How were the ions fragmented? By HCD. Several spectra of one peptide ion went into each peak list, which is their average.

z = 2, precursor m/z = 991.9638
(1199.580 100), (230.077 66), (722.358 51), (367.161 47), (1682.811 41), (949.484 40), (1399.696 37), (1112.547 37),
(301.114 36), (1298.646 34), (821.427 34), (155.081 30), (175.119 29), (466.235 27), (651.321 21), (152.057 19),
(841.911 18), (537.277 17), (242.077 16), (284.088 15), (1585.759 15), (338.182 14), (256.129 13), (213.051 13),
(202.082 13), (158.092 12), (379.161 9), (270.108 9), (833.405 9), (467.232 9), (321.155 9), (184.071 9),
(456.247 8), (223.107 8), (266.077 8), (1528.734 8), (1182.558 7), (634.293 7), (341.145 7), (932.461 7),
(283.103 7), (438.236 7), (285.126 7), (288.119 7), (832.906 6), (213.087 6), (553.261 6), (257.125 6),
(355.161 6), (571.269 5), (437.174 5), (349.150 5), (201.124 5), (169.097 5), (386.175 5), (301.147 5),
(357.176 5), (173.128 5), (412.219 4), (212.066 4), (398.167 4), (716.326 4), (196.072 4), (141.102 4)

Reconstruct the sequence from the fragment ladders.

The neutral mass of the precursor (m/z 991.9638, 2+) is 1981.913 Da.

y fragments, read from the C-terminus, starting with one water and one proton (19.018):
y1 175.119: +156.101 = R
y2 338.182: +163.063 = Y
y4 537.277: +199.095 = tentatively A + Q, order unknown
y5 651.321: +114.044 = N
y6 722.358: +71.037 = A
y7 821.427: +99.069 = V
y8 949.484: +128.057 = Q
y9 1112.547: +163.063 = Y
y10 1199.580: +87.033 = S
y11 1298.646: +99.066 = V
y12 1399.696: +101.050 = T
y13 1528.734: +129.038 = E
y14 1585.759: +57.025 = G
y15 1682.811: +97.052 = P
From the last y ion up to MH+: 300.11 = tentatively H + Y, or N + W, order unknown

The b series is read from the N-terminus and starts from a proton (1.007):
b2 230.077: +229.070 = tentatively D + N, order unknown
b3 301.114: +71.037 = A
b4 398.167: +97.053 = P

Partial sequence: [229.070]APGETVSYQVAN[199.095]YR.

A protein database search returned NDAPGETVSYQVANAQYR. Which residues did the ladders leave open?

Gap 229.070 -> ND (229.070)
Gap 199.095 -> AQ (199.096)
Calculated mass 1981.913 Da; observed 1981.913 Da.

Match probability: 99%
Peak annotations:
y1 175.119
y2 338.182
y4 537.277
y5 651.321
y6 722.358
y7 821.427
y8 949.484
y9 1112.547
y10 1199.580
y11 1298.646
y12 1399.696
y13 1528.734
y14 1585.759
y15 1682.811
y15^2+ 841.911
b2 230.077
b3 301.114
b4 398.167
y1-NH3 158.092
y2-NH3 321.155
y5-NH3 634.293
y8-NH3 932.461
y10-NH3 1182.558
y15-H2O^2+ 832.906
b2-H2O 212.066
b2-NH3 213.051
b3-H2O 283.103
b3-NH3 284.088
b5-H2O 437.174
a2 202.082
AP-CO internal 141.102
PG internal 155.081
AP internal 169.097
TV-CO internal 173.128
TV internal 201.124
ANA internal 257.125
GET-H2O internal 270.108
GET internal 288.119
DAPG internal 341.145
APGE internal 355.161
SYQ internal 379.161
PGETVS internal 571.269
y15-H2O^2+ M+1 833.405